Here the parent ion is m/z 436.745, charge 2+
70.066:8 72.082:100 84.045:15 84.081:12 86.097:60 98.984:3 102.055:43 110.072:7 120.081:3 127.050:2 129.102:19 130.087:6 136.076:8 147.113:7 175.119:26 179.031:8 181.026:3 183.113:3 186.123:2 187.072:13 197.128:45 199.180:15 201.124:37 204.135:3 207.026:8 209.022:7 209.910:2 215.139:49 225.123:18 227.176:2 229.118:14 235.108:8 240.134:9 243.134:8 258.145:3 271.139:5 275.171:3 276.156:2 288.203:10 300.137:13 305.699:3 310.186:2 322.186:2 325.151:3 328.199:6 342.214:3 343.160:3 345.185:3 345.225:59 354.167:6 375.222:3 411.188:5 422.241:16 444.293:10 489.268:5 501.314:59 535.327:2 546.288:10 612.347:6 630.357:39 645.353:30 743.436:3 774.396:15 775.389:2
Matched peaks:
ion	m/z
imm(V)	72.082
imm(L/I)	86.097
y3	345.225
y5	501.314
a2	215.139
a1	102.055
y6	630.357
y1	175.119
b2-H2O	225.123
imm(E-H2O)	84.045
internal EG	187.072
y2	288.203
y4	444.293
b2	243.134
y3-NH3	328.199
b3-H2O	354.167
y6-H2O	612.347
b4-H2O	411.188
internal EGVG	343.160
y7	743.436
Peptide: ELEGVGIR, probability 99%
Chemical formula: C37H65N11O13; Share of listed intensity explained: 59%; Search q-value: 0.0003; From protein: Ribosome-interacting GTPase 1 (RBG1, P39729); Position in protein: 165-172; Taxon: Saccharomyces cerevisiae; Order taken from the database: none

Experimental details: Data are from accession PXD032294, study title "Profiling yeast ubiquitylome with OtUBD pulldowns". The sample comes from Saccharomyces cerevisiae. The sample: material: whole cell lysate, affinity pulldown eluate; medium: YPD; time: mid-exponential phase. The protease here was trypsin. Acquisition instrument: Q Exactive.